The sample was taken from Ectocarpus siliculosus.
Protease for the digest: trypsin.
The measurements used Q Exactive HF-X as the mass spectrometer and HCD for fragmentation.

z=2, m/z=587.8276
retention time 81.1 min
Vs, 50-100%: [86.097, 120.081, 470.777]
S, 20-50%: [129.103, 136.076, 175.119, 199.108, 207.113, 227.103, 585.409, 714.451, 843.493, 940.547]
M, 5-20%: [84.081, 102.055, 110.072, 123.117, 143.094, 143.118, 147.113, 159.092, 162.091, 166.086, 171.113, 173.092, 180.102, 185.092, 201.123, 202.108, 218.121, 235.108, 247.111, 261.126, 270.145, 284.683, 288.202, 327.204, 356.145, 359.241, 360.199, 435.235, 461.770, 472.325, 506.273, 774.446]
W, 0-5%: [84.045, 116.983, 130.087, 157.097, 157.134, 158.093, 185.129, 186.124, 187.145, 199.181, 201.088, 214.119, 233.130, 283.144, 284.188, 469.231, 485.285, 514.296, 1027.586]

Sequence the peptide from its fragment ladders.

The precursor has m/z 587.8276 and charge 2+, which gives a neutral mass of 1173.641 Da.

Starting from water plus a proton (19.018), the y series reads from the C-terminus:
y1 175.119: +156.101 = R
y2 288.202: +113.083 = L/I
y3 359.241: +71.039 = A
y4 472.325: +113.084 = L/I
y5 585.409: +113.084 = L/I
y6 714.451: +129.042 = E
y7 843.493: +129.042 = E
y8 940.547: +97.054 = P
y9 1027.586: +87.039 = S
Whole peptide (MH+) minus the last y ion: 147.06 = F

FSPEELLALR is the matched peptide, and its calculated mass is 1173.639 Da. The steps do not tell L from I, so the letters chosen there are not shown by the ladders.

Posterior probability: 99%
Matched peaks: immonium E-H2O at 84.045, immonium L/I at 86.097, immonium E at 102.055, immonium F at 120.081, int. SP-CO at 157.097, int. LA-CO at 157.134, y1-NH3 at 158.093, y1 at 175.119, int. SP at 185.092, int. LA at 185.129, int. PE-CO at 199.108, a2 at 207.113, int. PE at 227.103, b2 at 235.108, y2 at 288.202, int. PEE at 356.145, y3 at 359.241, y8-H2O++ at 461.770, int. PEEL at 469.231, y8++ at 470.777, y4 at 472.325, y9++ at 514.296, y5 at 585.409, y6 at 714.451, y7 at 843.493, y8 at 940.547, y9 at 1027.586